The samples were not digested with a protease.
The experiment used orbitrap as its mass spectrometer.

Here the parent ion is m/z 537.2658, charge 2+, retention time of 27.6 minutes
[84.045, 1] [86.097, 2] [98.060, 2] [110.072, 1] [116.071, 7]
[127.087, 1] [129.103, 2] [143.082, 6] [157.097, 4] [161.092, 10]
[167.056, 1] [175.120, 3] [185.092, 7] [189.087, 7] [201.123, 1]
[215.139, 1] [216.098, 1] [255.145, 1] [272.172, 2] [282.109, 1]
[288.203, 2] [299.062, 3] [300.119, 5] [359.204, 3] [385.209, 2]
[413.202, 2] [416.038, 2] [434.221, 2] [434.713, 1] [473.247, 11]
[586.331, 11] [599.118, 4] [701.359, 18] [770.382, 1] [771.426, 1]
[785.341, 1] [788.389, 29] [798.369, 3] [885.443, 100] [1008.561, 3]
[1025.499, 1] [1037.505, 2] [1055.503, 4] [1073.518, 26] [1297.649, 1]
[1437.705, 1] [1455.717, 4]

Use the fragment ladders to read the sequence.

The uncharged mass of the precursor at m/z 537.2658 (2+) is 1072.517 Da.

y ladder (C-terminus first), start = water + proton (19.018):
y1 175.120: +156.102 = R
y2 272.172: +97.052 = P
y3 359.204: +87.032 = S
y4 473.247: +114.043 = N
y5 586.331: +113.084 = L/I
y6 701.359: +115.028 = D
y7 788.389: +87.030 = S
y8 885.443: +97.054 = P
From the last y ion to the whole peptide (MH+): 188.08 = perhaps G + M, or S + T (order unknown)

Partial sequence: {188.08}PSDLNSPR. Any L could be I.

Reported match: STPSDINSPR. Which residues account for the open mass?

The gap of 188.08 is ST, calculated 188.080.
Whole peptide: calculated 1072.515 Da, measured 1072.517.

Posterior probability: 99%
Identified fragments:
imm L/I 86.097
internal PS-CO 157.097
a2+ 161.092
y1+ 175.120
internal PS 185.092
b2+ 189.087
y2-NH3+ 255.145
y2+ 272.172
internal PSD-H2O 282.109
internal PSD 300.119
y3+ 359.204
internal PSDI 413.202
y8-H2O++ 434.221
y8-NH3++ 434.713
y4+ 473.247
y5+ 586.331
y6+ 701.359
y7-H2O+ 770.382
y7+ 788.389
y8+ 885.443
precursor+ 1073.518